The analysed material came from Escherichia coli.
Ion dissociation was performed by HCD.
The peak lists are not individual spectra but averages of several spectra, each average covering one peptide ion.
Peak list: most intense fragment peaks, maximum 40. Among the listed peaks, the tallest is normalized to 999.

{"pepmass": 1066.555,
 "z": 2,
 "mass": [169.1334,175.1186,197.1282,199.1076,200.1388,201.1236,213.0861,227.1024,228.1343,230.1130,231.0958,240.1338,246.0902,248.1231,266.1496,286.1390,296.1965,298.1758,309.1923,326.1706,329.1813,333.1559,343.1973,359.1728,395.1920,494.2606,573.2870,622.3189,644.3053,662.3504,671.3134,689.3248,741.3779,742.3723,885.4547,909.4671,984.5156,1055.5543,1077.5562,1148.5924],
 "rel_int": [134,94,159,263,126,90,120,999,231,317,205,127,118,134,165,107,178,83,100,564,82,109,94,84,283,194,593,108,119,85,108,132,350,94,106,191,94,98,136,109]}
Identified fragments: 248.1231 is y2; 573.2870 is y5; 741.3779 is y7; 909.4671 is y9; 1077.5562 is y11; 1148.5924 is y12; 333.1559 is b3; 689.3248 is b7; 984.5156 is b10; 1055.5543 is b11; 230.1130 is y2-H2O; 231.0958 is y2-NH3; 329.1813 is y3-H2O; 671.3134 is b7-H2O; 240.1338 is int. APA; 266.1496 is int. PAP; 286.1390 is int. GEV; 296.1965 is int. PVV; 326.1706 is int. PEV; 395.1920 is int. PAPE; 494.2606 is int. PAPEV; 622.3189 is int. PAPEVQ; 742.3723 is y7 13C
Match: FGQGEVAPVVAPAPAPAPEVQT [fairly confident]
Formula: C97H150N24O30
Calculated monoisotopic mass: 2131.0950 Da
Cleavages seen: 8 of 21
Order not shown by the fragments: F1-Q3, G4-A7, P8-V10, P12-A13, P14-A15, P16-A17, P18-V20, Q21-T22